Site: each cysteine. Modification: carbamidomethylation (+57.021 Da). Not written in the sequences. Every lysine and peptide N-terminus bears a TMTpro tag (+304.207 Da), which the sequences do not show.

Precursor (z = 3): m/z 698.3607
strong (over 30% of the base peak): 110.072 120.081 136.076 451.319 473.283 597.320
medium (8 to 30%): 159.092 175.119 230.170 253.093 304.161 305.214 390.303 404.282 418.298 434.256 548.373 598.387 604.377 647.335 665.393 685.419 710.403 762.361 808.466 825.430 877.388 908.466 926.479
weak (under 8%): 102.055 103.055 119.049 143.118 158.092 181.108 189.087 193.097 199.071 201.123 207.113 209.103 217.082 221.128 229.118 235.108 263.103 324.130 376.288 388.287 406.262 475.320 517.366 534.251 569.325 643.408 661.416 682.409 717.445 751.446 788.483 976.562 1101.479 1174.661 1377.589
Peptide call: EYIDTFDGYSFK - almost certain
Mods: only the fixed ones; Formula: C86[13C]14H143N15[15N]4O29; Precursor error: -2.3 ppm; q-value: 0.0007
Explained peaks: 451.32 (y1) | 598.39 (y2) | 685.42 (y3) | 434.26 (b1) | 597.32 (b2) | 710.40 (b3) | 825.43 (b4) | 926.48 (b5) | 908.47 (b5-H2O) | 406.26 (a1) | 569.33 (a2) | 682.41 (a3) | 189.09 (int DT-CO) | 199.07 (int DT-H2O) | 201.12 (int ID-CO) | 207.11 (int SF-CO) | 217.08 (int DT) | 229.12 (int ID) | 235.11 (int SF) | 263.10 (int FD) | 102.06 (E immonium) | 120.08 (F immonium) | 136.08 (Y immonium) | 305.21 (tag ion)

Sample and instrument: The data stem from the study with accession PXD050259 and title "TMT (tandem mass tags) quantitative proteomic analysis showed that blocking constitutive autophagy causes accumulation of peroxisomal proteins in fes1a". Organism of origin: Arabidopsis thaliana. Sample details: material: seedlings; medium: MS solid medium. The proteins were cleaved with trypsin. How were the spectra acquired? On Q Exactive HF, using HCD.